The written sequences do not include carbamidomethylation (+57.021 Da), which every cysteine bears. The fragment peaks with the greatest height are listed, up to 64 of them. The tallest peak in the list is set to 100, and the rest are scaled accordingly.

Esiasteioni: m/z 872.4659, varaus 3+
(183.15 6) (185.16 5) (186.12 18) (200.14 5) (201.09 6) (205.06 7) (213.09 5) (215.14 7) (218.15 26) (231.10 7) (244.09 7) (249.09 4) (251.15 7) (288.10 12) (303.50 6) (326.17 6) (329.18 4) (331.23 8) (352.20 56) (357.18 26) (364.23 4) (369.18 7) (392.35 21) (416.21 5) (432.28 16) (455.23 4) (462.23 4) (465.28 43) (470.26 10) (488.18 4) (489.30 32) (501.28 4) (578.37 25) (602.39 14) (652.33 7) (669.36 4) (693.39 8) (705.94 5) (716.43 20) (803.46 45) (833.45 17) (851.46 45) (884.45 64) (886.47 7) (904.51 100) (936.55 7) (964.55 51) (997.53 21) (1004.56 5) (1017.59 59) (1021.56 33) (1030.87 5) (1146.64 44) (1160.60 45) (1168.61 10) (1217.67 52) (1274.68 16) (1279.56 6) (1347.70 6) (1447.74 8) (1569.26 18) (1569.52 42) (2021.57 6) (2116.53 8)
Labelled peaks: 218.15 y2, 331.23 y3, 432.28 y4, 489.30 y5, 602.39 y6, 716.43 y7, 803.46 y8, 904.51 y9, 1017.59 y10, 1146.64 y11, 1217.67 y12, 215.14 b2, 352.20 b3, 465.28 b4, 578.37 b5, 693.39 b6, 851.46 b8, 964.55 b9, 1021.56 b10, 1168.61 b11, 200.14 y2-H2O, 833.45 b8-H2O, 936.55 a9, 201.09 int. EA, 205.06 int. GM(+15.99), 213.09 int. TE-H2O, 231.10 int. TE, 249.09 int. M(+15.99)T, 251.15 int. LH, 329.18 int. TGIG, 364.23 int. LHI, 416.21 int. LTSN
Best hit: TLHIIDTGIGM(+15.99)TEAELTSNLGTIAK
Confidence: fairly high, 90%
Precursor error: +9.0 ppm | Matched intensity: 65% | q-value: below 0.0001 | Observed mass: 2614.376 Da
Looks chimeric with: LDQLIYIPLPDEASR (2+, m/z 871.97): 357.18 b3, 462.23 y4, 470.26 b4, 884.45 y8, 997.53 y9, 1160.60 y10

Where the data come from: The sample derives from Schistosoma mansoni. Sample details: material: esophageal fragment; time: adult, 45 days after mouse infection. The digesting enzyme was trypsin.